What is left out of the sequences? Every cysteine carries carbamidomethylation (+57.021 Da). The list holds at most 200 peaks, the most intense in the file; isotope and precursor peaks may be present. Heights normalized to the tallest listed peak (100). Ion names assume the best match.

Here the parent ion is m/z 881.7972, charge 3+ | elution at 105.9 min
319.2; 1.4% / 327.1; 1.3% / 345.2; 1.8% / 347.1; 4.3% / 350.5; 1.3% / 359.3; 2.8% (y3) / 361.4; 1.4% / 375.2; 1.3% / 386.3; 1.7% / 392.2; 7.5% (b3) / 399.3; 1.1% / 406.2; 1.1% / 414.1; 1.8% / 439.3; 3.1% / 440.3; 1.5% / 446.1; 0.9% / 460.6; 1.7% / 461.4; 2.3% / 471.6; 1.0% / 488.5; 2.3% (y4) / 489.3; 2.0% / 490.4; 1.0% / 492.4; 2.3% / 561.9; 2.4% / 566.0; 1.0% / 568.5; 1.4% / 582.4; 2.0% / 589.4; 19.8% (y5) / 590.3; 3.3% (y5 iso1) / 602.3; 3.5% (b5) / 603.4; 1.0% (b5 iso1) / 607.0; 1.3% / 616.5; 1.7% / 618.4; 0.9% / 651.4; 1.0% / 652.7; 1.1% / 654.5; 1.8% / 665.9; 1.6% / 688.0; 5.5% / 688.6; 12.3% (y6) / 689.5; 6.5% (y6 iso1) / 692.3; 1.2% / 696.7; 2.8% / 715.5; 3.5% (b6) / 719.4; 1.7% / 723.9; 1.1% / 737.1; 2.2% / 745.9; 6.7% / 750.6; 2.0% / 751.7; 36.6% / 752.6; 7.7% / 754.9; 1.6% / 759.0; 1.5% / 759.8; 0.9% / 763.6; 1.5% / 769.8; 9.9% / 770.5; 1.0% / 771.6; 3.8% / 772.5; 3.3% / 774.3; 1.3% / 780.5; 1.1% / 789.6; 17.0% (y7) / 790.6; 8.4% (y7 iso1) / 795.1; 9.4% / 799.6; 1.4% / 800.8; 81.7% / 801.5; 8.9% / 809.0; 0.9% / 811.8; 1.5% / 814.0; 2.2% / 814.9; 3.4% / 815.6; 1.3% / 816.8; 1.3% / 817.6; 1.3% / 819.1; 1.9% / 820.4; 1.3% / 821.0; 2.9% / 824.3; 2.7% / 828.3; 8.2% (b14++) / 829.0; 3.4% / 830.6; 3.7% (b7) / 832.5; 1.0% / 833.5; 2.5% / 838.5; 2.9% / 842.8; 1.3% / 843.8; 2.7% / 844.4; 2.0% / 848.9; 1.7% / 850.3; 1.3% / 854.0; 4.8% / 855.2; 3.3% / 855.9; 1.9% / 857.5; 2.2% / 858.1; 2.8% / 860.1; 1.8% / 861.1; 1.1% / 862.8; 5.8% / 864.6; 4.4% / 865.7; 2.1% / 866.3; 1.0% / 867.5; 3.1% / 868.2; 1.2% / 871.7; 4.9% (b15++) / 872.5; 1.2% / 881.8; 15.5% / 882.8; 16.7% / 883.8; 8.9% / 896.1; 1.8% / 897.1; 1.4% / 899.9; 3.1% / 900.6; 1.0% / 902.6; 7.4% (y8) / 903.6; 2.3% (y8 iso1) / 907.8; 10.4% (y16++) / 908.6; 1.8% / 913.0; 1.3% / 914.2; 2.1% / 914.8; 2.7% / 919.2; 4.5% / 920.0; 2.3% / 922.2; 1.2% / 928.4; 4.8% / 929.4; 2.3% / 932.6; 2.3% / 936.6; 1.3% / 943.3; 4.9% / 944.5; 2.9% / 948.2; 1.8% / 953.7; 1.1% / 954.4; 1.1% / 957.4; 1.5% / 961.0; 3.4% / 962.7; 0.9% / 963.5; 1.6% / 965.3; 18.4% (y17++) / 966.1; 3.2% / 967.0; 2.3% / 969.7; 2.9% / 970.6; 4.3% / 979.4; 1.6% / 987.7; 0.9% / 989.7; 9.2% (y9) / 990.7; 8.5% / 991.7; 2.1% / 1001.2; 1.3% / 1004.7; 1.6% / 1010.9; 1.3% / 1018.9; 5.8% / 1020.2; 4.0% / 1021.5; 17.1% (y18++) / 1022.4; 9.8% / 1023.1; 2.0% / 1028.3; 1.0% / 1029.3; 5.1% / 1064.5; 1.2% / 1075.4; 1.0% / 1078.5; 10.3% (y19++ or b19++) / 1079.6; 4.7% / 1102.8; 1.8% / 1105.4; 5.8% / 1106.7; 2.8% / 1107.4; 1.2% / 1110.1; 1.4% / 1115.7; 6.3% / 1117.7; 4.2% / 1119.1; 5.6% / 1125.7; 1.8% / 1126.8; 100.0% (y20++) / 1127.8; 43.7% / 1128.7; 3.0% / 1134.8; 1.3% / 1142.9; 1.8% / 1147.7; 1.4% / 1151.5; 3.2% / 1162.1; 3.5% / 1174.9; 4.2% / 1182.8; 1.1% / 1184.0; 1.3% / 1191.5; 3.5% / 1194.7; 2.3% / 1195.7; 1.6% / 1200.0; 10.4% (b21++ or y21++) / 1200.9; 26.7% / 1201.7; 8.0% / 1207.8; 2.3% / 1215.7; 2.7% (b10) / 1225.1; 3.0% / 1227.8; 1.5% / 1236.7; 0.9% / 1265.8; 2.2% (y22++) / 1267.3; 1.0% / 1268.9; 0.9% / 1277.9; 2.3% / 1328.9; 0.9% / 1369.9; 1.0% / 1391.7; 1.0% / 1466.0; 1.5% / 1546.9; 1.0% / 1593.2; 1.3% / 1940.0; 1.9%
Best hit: LMFPILDEFSPTQLSLTVTELAR with a sodium ion in place of a proton (+21.982 Da); the site is not settled - high, 90%
Taxon: Trypanosoma brucei | Measured neutral mass: 2642.370 Da

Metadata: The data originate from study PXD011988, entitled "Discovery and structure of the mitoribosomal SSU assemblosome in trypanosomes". Taxonomy: Trypanosoma brucei brucei TREU927. Digestion: trypsin. What were the spectra measured on? LTQ Orbitrap Elite. Fragments were measured at unit resolution, so match them within 0.5 m/z.